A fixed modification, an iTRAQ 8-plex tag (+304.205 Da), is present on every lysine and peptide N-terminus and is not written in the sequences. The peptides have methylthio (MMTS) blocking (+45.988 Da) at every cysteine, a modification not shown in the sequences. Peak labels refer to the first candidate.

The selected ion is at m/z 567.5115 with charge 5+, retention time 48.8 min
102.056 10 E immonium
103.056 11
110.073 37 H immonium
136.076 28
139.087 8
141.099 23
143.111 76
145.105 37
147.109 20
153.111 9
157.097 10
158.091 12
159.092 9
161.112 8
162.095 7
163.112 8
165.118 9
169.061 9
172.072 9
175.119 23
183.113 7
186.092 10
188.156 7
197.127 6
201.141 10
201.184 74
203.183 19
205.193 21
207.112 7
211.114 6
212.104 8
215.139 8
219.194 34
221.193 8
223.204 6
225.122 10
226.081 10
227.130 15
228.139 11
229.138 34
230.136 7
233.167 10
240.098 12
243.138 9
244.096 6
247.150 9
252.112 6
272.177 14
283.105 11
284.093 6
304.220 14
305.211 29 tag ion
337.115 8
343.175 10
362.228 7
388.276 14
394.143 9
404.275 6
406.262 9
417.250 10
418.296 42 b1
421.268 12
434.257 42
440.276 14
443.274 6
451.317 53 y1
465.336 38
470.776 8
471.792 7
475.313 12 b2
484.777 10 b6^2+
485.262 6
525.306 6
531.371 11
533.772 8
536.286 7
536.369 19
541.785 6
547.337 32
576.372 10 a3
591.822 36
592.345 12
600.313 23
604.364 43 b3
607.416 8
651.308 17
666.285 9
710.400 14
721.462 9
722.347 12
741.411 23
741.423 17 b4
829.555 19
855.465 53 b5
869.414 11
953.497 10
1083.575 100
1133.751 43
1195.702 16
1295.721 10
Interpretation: LGEHNIEVLEGNEQFINAAK (90%)
Modifications: only the fixed ones
Share of listed intensity explained: 18%
Cleavages seen: 7 of 19
Measured neutral mass: 2832.521 Da
Stretches of unproven order: E7-A19

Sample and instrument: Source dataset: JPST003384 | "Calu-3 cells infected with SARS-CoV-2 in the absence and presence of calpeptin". Organism: Homo sapiens. Sample details: strain: Calu-3; material: cells. Peptides were generated by digestion with trypsin. Data were collected on TripleTOF 5600.